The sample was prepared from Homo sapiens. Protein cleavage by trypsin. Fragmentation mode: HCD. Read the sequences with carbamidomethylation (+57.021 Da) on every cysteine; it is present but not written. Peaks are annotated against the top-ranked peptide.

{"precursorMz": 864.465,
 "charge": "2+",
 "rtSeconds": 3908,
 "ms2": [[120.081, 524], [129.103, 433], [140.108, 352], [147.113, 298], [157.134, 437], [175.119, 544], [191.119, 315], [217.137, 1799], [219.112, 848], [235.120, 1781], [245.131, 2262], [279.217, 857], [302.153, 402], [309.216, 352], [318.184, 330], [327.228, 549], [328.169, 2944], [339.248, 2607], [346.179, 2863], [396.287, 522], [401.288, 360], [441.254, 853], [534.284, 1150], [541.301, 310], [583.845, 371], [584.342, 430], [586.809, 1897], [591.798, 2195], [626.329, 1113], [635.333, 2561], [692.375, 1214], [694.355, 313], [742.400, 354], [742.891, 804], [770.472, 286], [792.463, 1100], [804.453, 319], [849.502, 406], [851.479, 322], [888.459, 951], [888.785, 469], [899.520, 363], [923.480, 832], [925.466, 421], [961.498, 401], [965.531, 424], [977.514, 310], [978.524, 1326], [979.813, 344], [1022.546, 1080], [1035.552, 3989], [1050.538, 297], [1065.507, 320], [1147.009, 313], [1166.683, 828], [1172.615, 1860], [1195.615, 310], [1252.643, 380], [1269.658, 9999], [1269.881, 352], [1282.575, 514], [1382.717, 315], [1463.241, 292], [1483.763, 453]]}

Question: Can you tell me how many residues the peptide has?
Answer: Residue count: 15.

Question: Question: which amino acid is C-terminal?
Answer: Arginine, symbol R.

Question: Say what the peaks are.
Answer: 175.12 is y1+, 217.14 is a2+, 235.12 is internal PH, 245.13 is b2+, 318.18 is a3+, 328.17 is b3-H2O+, 346.18 is b3+, 401.29 is y3+, 441.25 is b4-H2O+, 586.81 is y10++, 626.33 is y11-H2O++, 635.33 is y11++, 742.40 is y13++, 792.46 is y6+, 961.50 is y8-NH3+, 978.52 is y8+, 1035.55 is y9+, 1065.51 is b10+, 1172.62 is y10+, 1252.64 is y11-NH3+, 1269.66 is y11+

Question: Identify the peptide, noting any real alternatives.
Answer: MLTLPHGADEVYILR
Probability correct: 99%
Next best: none found